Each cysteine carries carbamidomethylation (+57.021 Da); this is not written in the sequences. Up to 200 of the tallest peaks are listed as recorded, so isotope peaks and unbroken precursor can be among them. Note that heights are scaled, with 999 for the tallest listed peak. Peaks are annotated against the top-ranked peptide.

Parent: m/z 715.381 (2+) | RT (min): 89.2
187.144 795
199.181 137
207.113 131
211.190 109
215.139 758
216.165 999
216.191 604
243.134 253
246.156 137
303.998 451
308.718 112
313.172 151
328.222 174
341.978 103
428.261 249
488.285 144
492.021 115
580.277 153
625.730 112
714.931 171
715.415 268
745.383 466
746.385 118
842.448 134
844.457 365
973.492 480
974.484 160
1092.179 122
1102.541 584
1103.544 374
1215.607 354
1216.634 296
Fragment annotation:
187.144 a2
215.139 b2
243.134 LE internal
246.156 y2
328.222 b3
488.285 y4
745.383 y6
746.385 y6 13C
844.457 y7
973.492 y8
1102.541 y9
1103.544 y9 13C
1215.607 y10
Peptide call: TLLEEVQELEAR
Match confidence: high
Not ruled out: -
Modified residues: none; Monoisotopic mass: 1428.7460 Da; Cleavages seen: 7 of 11; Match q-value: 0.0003; Source protein: Phospholipid-transporting ATPase (atp8a2, A0AB32TK55); Organism: Danio rerio; Measured neutral mass: 1428.747 Da; Residues the ladder does not order: T1-L2, Q7-E8, L9-E10, A11-R12

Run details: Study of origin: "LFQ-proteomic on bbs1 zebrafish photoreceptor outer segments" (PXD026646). The sample was taken from Danio rerio. The sample: material: photoreceptor outer segments (retina); genotype: wild type sibling; time: adult, 5 months; extract: sucrose gradient enriched outer segments. The digestion used trypsin. Run on Q Exactive HF, fragmented with HCD.